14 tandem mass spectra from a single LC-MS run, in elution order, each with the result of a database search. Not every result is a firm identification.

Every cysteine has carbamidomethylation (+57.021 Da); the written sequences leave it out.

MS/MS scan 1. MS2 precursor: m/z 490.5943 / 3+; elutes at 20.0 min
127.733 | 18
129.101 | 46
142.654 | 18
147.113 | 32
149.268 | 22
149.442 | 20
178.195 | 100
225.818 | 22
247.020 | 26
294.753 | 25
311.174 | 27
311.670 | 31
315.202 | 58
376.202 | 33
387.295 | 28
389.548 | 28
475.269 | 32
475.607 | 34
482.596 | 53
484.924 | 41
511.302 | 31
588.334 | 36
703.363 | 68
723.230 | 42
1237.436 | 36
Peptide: KRPEQQDVSSPAK - fairly confident
Error: -1.6 ppm
Interpreted peaks:
y1-H2O	129.101
y1	147.113
b5-H2O^2+	311.174
b5-NH3^2+	311.670
y3	315.202
precursor-NH3^3+	484.924
b4	511.302
y6	588.334
y7	703.363

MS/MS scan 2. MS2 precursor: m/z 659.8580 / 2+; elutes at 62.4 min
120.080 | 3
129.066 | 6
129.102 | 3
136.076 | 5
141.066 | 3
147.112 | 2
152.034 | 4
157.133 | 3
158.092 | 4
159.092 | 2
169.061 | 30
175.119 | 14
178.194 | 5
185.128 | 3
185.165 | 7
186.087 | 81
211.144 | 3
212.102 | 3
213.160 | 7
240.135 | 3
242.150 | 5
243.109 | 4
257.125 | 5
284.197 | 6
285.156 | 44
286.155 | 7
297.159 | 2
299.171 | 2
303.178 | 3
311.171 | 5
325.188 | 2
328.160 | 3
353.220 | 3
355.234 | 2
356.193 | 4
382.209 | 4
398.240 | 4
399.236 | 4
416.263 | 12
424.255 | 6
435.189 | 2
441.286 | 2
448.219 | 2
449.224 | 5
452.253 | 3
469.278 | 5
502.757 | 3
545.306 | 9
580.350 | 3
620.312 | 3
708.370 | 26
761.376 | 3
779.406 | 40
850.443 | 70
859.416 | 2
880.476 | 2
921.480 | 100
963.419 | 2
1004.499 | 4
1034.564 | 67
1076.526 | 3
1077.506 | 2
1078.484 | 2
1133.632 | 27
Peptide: GQVLAAAYELQR - confident
Error: -2.0 ppm
Interpreted peaks:
imm Y	136.076
int(LA-CO)	157.133
a2	158.092
b2-NH3	169.061
y1	175.119
int(LA)	185.128
int(VL-CO)	185.165
b2	186.087
int(VL)	213.160
int(LQ)	242.150
int(VLA)	284.197
b3	285.156
y2-NH3	286.155
y2	303.178
int(VLAA)	355.234
b4	398.240
y3-NH3	399.236
y3	416.263
int(AAYE)	435.189
a5	441.286
b5-NH3	452.253
b5	469.278
y4	545.306
y5	708.370
y6	779.406
y7	850.443
y8	921.480
y9	1034.564
y10	1133.632

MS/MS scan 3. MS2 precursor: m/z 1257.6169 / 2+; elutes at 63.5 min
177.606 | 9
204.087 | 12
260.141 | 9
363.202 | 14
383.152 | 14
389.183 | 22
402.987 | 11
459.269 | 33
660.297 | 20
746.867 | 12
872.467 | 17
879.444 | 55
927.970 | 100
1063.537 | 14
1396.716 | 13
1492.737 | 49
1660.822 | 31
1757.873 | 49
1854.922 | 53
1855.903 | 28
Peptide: MKEPSSPPPAPTSSTFGLQDGNLR - fairly confident
Error: -1.1 ppm
Interpreted peaks:
b2	260.141
int(PPPA)	363.202
b3	389.183
y4	459.269
b6	660.297
y14^2+	746.867
y8	872.467
y17^2+	879.444
y18^2+	927.970
y21^2+	1063.537
y14	1492.737
y16	1660.822
y17	1757.873
y18	1854.922

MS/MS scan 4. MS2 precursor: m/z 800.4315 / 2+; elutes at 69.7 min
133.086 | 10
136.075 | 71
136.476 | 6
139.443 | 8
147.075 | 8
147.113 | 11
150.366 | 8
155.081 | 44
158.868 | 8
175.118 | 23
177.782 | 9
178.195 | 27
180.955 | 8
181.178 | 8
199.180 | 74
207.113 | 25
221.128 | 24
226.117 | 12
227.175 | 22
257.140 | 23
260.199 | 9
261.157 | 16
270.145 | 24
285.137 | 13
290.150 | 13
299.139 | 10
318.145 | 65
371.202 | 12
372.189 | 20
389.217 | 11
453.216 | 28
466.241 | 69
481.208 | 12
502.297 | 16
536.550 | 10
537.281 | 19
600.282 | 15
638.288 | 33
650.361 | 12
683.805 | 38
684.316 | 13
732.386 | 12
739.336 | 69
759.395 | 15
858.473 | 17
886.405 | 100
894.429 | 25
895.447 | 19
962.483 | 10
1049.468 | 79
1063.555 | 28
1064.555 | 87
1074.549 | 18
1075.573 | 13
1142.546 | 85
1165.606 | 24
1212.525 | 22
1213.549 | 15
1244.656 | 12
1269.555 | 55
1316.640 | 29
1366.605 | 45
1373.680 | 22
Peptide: IIEGTEVVQEIQNK - fairly confident
Error: -1.9 ppm
Interpreted peaks:
y1	147.113
a2	199.180
b2	227.175
y2	261.157
y3-H2O	371.202
y3-NH3	372.189
y3	389.217
y4	502.297
y6	759.395
y7	858.473
y11	1244.656
y12	1373.680
Probably co-isolated: AYPGYYFTGDGAYR, 2+, precursor 800.85. Ions: y1 175.118, y4 466.241, y6 638.288, y7 739.336, y8 886.405, y9 1049.468, y10 1212.525, y11 1269.555, y12 1366.605

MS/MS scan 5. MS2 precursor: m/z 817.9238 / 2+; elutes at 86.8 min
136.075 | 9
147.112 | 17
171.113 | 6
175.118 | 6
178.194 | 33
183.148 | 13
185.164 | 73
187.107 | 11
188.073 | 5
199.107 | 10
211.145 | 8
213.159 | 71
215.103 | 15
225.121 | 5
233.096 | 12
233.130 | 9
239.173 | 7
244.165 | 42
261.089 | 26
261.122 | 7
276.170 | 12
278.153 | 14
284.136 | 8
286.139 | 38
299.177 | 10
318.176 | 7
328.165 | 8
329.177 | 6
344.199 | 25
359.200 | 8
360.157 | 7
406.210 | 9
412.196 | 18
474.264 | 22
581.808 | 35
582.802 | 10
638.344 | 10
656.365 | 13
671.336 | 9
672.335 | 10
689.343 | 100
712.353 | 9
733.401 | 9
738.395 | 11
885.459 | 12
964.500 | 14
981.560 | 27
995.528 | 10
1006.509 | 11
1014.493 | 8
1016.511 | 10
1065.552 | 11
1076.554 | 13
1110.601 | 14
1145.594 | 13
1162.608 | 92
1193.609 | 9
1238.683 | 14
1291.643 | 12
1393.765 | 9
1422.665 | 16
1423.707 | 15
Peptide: LVMEPTFKPWQMK - confident
Error: -1.8 ppm
Interpreted peaks:
y1	147.112
int(PT-CO)	171.113
a2	185.164
int(PT)	199.107
b2	213.159
int(ME-CO)	233.096
int(ME)	261.089
y2-NH3	261.122
int(FK)	276.170
y2	278.153
int(PW)	284.136
b3	344.199
int(VME)	360.157
y3	406.210
int(PWQ)	412.196
y9^2+	581.808
b6	671.336
y5	689.343
y7	964.500
y8	1065.552
y9	1162.608
y10	1291.643
y11	1422.665

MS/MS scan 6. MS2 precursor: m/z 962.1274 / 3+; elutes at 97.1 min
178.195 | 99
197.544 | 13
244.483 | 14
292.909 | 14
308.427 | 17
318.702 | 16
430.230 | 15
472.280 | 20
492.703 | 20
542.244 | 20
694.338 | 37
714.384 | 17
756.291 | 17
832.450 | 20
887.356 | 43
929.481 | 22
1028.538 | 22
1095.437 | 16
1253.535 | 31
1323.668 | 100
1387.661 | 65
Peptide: CQTHQTMPVTSILPM[+15.9949]DVSQNPLASGR - fairly confident
Error: -2.6 ppm
Interpreted peaks:
b8^2+	492.703
b9^2+	542.244
y13^2+	694.338
y7	714.384
b7	887.356
y9	929.481
y10	1028.538
b11-H2O	1253.535
y13-CH4SO	1323.668
y13	1387.661

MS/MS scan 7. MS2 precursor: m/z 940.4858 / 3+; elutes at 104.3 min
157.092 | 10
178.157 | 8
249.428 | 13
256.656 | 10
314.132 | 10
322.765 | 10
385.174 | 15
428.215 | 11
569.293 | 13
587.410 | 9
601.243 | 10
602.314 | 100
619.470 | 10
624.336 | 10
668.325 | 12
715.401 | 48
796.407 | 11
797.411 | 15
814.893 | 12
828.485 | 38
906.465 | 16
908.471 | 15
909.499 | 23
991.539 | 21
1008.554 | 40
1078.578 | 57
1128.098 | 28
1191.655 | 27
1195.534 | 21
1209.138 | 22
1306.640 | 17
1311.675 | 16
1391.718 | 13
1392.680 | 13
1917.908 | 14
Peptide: KHVASCLLVSDTSTELSYILPSEAAK - fairly confident
Error: -2.4 ppm
Interpreted peaks:
int(PSE)	314.132
int(PSEA)	385.174
y6	602.314
y7	715.401
b7	796.407
b15^2+	814.893
y8	828.485
y17^2+	906.465
b8	909.499
y9	991.539
b9	1008.554
y10	1078.578
y11	1191.655
b12	1311.675

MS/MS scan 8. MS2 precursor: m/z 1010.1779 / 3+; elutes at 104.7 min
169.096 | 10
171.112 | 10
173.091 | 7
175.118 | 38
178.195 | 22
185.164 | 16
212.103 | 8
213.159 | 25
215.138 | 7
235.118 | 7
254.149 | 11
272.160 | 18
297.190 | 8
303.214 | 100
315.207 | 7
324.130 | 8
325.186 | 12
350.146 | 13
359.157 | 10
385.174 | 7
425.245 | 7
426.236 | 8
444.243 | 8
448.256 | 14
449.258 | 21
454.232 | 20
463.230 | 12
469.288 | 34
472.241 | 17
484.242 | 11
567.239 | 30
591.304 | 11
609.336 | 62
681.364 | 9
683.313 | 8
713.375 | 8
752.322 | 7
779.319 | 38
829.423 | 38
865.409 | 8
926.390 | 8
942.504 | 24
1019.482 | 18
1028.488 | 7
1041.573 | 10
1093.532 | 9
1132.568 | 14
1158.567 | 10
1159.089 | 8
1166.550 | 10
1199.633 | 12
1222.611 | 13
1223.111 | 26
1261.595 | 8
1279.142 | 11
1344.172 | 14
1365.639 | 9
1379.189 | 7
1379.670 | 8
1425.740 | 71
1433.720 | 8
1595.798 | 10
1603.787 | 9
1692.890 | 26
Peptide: LGTAEIEDAIADHPAVPESAVIGYPHDIK - fairly confident
Error: -2.3 ppm
Interpreted peaks:
b2	171.112
b3-H2O	254.149
b3	272.160
int(ADH)	324.130
b4-H2O	325.186
int(DHP)	350.146
int(GTAE)	359.157
int(PESA)	385.174
a5	444.243
b5-H2O	454.232
int(PHDI)	463.230
b5	472.241
int(PESAV)	484.242
y5	609.336
y13^2+	713.375
y7	829.423
y8	942.504
y9	1041.573
y11	1199.633
y23^2+	1222.611
y23^2+ iso1	1223.111
y24^2+	1279.142
y26^2+	1379.189
y13	1425.740
b16	1603.787
y16	1692.890

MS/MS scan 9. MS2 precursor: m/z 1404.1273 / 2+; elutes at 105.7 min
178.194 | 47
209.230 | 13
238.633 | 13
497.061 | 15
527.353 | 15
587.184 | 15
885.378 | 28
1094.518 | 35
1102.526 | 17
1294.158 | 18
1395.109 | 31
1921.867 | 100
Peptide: [-17.0265]-QDLGEEETEETQQPPLGGEEPTWPK - tentative
Interpreted peaks:
precursor-H2O^2+	1395.109
b18	1921.867

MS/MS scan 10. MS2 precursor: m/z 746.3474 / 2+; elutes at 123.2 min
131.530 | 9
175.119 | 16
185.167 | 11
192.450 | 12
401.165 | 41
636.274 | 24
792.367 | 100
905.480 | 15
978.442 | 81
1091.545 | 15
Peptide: DGLDLWGVVSCDR - fairly confident
Error: -1.4 ppm
Interpreted peaks:
y1	175.119
b4	401.165
y5	636.274
y7	792.367
y8	978.442
y9	1091.545

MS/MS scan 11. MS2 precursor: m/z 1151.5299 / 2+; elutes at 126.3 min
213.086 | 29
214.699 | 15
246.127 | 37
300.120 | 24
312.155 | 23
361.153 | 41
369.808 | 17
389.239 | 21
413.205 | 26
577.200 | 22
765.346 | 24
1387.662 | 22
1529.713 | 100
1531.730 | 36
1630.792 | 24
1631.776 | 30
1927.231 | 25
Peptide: CLSPDVTPCFCTINFTLEK - tentative
Interpreted peaks:
int(PD)	213.086
a2	246.127
int(SPD)	300.120
int(PDV)	312.155
b3	361.153
y3	389.239
int(LSPD)	413.205
y12^2+	765.346
y12	1529.713

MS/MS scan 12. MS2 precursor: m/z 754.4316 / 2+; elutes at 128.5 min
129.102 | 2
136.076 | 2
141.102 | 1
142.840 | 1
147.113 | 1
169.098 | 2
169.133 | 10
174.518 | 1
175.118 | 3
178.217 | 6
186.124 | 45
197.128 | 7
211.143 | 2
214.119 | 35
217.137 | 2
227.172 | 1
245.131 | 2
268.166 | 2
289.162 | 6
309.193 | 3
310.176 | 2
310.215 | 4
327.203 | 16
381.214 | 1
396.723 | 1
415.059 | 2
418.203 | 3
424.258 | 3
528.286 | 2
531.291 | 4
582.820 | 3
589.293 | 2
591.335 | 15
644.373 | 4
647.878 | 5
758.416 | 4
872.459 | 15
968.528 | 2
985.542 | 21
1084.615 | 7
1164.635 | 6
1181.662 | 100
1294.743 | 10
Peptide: NVLPVLNNLLENR - confident
Error: -2.1 ppm
Interpreted peaks:
int(PV-CO)	169.133
y1	175.118
a2	186.124
int(PV)	197.128
int(LP)	211.143
b2	214.119
y2	289.162
b3-H2O	309.193
b3-NH3	310.176
int(VLP)	310.215
b3	327.203
y3	418.203
b4	424.258
y4	531.291
y10-NH3^2+	582.820
y10^2+	591.335
y5	644.373
y11^2+	647.878
y6	758.416
y7	872.459
y8	985.542
y9	1084.615
y10-NH3	1164.635
y10	1181.662
y11	1294.743

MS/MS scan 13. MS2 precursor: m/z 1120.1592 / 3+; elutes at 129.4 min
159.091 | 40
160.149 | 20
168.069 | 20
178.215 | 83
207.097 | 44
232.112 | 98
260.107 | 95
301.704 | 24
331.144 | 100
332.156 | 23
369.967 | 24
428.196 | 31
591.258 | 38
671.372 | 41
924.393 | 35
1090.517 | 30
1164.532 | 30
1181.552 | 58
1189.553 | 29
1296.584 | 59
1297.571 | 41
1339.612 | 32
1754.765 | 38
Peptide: CVAPYPSLLSSEDNADDEVDTRPASFWETS - fairly confident
Error: -1.8 ppm
Interpreted peaks:
imm W	159.091
y2	207.097
a2	232.112
b2	260.107
b3	331.144
b4	428.196
b5	591.258
int(PYPSLL)	671.372
y10-NH3	1164.532
y10	1181.552
y11	1296.584
y15	1754.765

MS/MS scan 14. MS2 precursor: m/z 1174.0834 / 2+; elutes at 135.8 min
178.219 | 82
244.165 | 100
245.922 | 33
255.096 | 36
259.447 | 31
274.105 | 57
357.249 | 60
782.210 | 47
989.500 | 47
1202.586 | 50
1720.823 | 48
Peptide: SEGLQLNFQQNVDDAMTVLPK - fairly confident
Error: -0.1 ppm
Interpreted peaks:
y2	244.165
b3	274.105
y3	357.249
y9	989.500
y11	1202.586

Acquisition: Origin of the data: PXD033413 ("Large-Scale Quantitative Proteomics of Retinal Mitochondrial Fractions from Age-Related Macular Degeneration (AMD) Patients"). Organism: Homo sapiens. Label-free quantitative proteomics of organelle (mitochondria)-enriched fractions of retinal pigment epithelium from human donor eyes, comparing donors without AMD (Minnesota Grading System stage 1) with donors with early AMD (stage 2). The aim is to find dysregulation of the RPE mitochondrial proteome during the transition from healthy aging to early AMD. Conditions of this sample: material: retinal pigment epithelium, organelle-enriched fraction; clinical group: early AMD (Minnesota Grading System stage 2). Protein cleavage by trypsin. Instrument = Orbitrap Fusion Lumos.